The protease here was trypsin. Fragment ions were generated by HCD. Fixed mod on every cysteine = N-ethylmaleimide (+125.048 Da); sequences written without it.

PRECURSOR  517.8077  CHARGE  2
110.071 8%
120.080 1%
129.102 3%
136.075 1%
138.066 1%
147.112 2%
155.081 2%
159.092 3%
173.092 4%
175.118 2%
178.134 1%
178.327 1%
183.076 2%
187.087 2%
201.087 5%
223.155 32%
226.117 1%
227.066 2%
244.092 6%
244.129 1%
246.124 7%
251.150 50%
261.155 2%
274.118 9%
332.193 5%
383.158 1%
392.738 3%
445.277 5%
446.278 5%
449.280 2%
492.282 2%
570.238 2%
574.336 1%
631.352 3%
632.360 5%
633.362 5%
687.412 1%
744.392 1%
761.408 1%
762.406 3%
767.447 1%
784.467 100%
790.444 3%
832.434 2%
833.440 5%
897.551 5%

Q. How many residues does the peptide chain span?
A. The peptide is 9 residues long.

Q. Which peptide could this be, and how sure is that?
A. HLPLQSIAR
Confidence in the match: 0.99

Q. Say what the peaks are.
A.
* 784.467 = y7+
* 251.150 = b2+
* 223.155 = a2+
* 110.071 = immonium H
* 446.278 = y4+
* 897.551 = y8+
* 392.738 = y7++
* 449.280 = y8++
* 175.118 = y1+
* 574.336 = y5+
* 687.412 = y6+
* 767.447 = y7-NH3+

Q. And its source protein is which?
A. Large ribosomal subunit protein uL11m (AAT19DRAFT_10161, A0A2T0A002, Rhodotorula toruloides), residues 167 to 175; number of other genes with the same peptide: 2.

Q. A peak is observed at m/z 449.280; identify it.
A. The peak at m/z 449.280 is the ion y8++, which here means the last 8 residues (LPLQSIAR), charge 2+.

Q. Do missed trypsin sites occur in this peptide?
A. Missed cleavages: none.